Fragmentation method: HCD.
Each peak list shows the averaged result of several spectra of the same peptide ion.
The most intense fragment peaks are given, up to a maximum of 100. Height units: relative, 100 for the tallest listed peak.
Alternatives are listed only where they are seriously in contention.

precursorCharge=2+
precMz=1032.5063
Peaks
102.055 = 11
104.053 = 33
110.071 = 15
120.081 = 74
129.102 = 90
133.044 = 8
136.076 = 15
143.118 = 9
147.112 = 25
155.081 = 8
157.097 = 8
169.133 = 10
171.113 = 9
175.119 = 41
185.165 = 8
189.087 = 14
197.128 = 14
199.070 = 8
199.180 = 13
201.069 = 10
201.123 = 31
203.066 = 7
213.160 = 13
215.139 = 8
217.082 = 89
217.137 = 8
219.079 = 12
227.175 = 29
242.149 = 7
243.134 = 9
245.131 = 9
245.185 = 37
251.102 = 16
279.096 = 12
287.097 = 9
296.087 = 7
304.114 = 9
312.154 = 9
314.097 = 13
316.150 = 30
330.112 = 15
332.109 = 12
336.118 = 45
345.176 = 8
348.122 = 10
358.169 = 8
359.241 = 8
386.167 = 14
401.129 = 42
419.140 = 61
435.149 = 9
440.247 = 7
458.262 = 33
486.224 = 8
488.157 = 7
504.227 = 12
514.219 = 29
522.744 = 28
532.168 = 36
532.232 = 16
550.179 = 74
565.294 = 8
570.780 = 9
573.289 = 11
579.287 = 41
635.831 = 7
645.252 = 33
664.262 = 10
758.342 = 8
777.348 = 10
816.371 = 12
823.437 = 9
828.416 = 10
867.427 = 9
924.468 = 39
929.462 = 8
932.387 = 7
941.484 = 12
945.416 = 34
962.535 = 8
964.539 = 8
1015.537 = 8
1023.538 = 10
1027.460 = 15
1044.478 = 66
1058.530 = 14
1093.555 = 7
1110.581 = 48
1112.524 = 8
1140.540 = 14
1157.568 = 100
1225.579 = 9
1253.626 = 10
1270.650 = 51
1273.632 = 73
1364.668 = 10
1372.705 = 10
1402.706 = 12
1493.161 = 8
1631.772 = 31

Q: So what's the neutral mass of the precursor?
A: The m/z less the proton mass (1.00728), all multiplied by 2, is 2062.998 Da.

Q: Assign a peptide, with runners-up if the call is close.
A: SEKIDNEEVLIMSESDIL
Probability: 0.99

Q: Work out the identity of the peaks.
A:
1157.568 → b10
217.082 → b2
1044.478 → b9
419.140 → int(SESD)
1270.650 → b11
579.287 → b10++
924.468 → y16++
245.185 → y2
945.416 → b8
104.053 → Imm-M
458.262 → b4
316.150 → int(SDI)
227.175 → y2-H2O
522.744 → b9++
330.112 → int(MSE-H2O)
1027.460 → b9-NH3
1140.540 → b10-NH3
189.087 → a2
314.097 → int(ESD-H2O)
816.371 → b7
332.109 → int(ESD)
102.055 → Imm-E
573.289 → b5
1253.626 → b11-NH3
348.122 → int(MSE)
304.114 → int(SES)
435.149 → int(MSES)
345.176 → b3
199.070 → b2-H2O
635.831 → b11++
440.247 → b4-H2O
488.157 → int(DNEE)

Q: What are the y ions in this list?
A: y2 and y16.

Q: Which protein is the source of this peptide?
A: Co-chaperonin GroES (groES, P0A6F9), residues 75 to 92.